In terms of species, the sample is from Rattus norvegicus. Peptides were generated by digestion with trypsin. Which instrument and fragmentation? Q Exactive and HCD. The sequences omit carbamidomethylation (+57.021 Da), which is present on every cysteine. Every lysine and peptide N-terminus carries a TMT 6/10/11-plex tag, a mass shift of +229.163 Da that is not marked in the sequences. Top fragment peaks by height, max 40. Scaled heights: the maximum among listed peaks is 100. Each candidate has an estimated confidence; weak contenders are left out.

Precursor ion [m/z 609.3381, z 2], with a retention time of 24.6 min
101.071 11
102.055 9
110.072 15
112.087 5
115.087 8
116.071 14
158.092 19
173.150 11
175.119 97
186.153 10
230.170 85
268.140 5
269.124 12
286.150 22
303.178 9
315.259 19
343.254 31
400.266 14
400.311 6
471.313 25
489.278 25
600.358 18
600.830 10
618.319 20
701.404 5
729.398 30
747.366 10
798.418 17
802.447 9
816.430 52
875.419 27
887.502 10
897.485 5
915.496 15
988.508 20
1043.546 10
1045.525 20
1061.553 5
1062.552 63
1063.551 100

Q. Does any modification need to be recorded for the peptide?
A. No.

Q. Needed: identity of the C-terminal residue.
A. R, arginine.

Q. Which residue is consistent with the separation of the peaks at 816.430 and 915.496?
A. Between the peaks lies a gap of 99.066, matching valine (V), for which the residue mass is 99.068.

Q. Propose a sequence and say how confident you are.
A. LQEESVQR (prob. 0.99)

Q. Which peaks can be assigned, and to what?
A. 101.071 is imm Q | 102.055 is imm E | 112.087 is imm R-NH3 | 158.092 is y(1)-NH3 | 175.119 is y(1) | 230.170 is whole tag | 286.150 is y(2)-NH3 | 303.178 is y(2) | 315.259 is a(1) | 343.254 is b(1) | 471.313 is b(2) | 489.278 is y(4) | 600.358 is b(3) | 600.830 is prec-NH3(2+) | 618.319 is y(5) | 701.404 is a(4) | 729.398 is b(4) | 747.366 is y(6) | 798.418 is b(5)-H2O | 816.430 is b(5) | 875.419 is y(7) | 887.502 is a(6) | 897.485 is b(6)-H2O | 915.496 is b(6) | 1043.546 is b(7)

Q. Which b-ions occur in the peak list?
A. b1, b2, b3, b4, b5, b6 and b7.

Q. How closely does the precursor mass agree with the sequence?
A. The m/z calculates to 609.3380, so the error is +0.2 ppm.